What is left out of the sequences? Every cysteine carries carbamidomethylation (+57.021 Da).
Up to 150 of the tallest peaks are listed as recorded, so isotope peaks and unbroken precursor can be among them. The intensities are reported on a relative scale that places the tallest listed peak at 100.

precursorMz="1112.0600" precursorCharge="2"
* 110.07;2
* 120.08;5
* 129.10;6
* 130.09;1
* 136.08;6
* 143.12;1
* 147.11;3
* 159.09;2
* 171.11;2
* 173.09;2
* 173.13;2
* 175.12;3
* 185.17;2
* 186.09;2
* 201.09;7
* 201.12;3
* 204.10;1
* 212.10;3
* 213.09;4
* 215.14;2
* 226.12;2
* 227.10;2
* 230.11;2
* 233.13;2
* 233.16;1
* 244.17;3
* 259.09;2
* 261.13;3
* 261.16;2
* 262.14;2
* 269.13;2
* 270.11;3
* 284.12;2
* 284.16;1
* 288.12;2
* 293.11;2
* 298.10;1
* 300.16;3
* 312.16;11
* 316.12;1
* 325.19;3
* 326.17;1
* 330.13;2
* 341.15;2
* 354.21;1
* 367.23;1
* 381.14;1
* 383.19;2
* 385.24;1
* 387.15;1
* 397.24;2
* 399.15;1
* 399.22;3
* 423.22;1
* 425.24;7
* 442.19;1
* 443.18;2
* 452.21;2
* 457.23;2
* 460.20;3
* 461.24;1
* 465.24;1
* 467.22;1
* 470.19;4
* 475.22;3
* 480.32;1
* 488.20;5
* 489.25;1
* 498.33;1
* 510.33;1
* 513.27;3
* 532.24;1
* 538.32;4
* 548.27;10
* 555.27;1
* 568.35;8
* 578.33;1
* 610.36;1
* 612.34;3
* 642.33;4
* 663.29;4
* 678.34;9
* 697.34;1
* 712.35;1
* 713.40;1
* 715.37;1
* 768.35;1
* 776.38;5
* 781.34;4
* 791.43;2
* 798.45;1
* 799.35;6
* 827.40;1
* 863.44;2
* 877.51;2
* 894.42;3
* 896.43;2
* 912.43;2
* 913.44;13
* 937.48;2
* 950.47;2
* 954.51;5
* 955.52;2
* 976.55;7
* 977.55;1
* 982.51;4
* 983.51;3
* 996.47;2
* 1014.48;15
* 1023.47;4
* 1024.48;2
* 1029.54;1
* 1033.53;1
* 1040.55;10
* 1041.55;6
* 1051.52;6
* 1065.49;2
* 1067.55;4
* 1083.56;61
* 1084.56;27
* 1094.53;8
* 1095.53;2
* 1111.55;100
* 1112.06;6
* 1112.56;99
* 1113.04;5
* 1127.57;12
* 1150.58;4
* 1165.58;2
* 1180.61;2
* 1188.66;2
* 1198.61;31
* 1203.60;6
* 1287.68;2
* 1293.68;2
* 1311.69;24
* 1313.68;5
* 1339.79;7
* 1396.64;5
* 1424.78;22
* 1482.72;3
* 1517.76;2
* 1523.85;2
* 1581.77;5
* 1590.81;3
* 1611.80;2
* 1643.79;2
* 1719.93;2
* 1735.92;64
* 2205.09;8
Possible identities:
  AEEGTPDVIIALTHLDSAQDK, 99%
Elemental formula: C95H155N25O36; Calculated mass: 2222.1067 Da; Error: -0.5 ppm; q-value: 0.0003; Measured neutral mass: 2222.105 Da
Assignments:
110.07 imm H
129.10 y1-H2O
130.09 y1-NH3
147.11 y1
173.09 a2
201.09 b2
213.09 PD internal
215.14 LT internal
259.09 EE internal
262.14 y2
270.11 EGT-H2O internal
288.12 EGT internal
298.10 EEG-H2O internal
312.16 PDV internal
316.12 EEG internal
330.13 b3
387.15 b4
425.24 PDVI internal
460.20 a5
461.24 y4
467.22 THLD internal
470.19 b5-H2O
488.20 b5
538.32 PDVII internal
548.27 y5
663.29 y6
715.37 b14-H2O^2+
776.38 y7
781.34 b8-H2O
799.35 b8
894.42 b9-H2O
912.43 b9
913.44 y8
996.47 y9-H2O
1014.48 y9
1067.55 y20-H2O^2+
1112.06 parent^2+
1127.57 y10
1180.61 y11-H2O
1198.61 y11
1293.68 y12-H2O
1311.69 y12
1424.78 y13
1523.85 y14
1735.92 y16

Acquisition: Protease used: trypsin. The mass spectrometer was Orbitrap Exploris 480.